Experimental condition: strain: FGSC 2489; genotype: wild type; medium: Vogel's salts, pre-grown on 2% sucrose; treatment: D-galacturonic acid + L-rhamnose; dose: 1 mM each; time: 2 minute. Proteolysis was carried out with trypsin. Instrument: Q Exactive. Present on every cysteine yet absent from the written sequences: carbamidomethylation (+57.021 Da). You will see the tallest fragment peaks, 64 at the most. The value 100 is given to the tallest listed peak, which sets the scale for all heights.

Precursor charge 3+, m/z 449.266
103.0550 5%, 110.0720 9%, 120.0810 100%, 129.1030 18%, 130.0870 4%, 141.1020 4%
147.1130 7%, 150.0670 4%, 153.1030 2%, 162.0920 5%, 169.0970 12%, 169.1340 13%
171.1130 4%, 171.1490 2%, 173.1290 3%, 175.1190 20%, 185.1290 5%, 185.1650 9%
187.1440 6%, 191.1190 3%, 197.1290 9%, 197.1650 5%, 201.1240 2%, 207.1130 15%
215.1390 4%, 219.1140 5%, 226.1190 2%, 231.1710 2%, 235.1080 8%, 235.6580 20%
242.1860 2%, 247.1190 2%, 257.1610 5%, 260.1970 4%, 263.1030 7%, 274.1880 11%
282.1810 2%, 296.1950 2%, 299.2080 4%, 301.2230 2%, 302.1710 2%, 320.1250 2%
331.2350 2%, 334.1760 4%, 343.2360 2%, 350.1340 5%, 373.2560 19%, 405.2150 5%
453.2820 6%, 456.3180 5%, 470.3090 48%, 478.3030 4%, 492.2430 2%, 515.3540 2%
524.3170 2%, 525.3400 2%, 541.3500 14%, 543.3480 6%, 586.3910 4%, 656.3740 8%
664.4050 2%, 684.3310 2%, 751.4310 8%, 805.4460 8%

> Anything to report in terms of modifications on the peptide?
Nope.

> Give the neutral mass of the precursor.
1344.776 Da; that is (m/z − 1.00728) times 3.

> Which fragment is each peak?
ion	m/z
y1	175.1190
y2	274.1880
y3	373.2560
y4	470.3090
y4(2+)	235.6580
y5	541.3500
y6	656.3740
b2	242.1860
b3	343.2360
b4	456.3180
b5	543.3480
b7	805.4460
y2-NH3	257.1610
y4-NH3	453.2820
y5-NH3	524.3170
b5-H2O	525.3400
a5	515.3540
int(AP-CO)	141.1020
int(AP)	169.0970
int(PV-CO)	169.1340
int(LS-CO)	173.1290
int(IT-CO)	187.1440
int(PV)	197.1290
int(LS)	201.1240
int(SF-CO)	207.1130
int(IT)	215.1390
int(SF)	235.1080
int(FD)	263.1030
int(PVV)	296.1950
int(TLS)	302.1710
int(SFD)	350.1340
imm. F	120.0810

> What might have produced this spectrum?
KITLSFDAPVVR [firm]

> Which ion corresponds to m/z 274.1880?
m/z 274.1880 = y2; the last 2 residues (VR), charge 1+.

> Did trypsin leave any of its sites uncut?
Missed after K1; count 1.

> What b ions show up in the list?
b2, b3, b4, b5 and b7.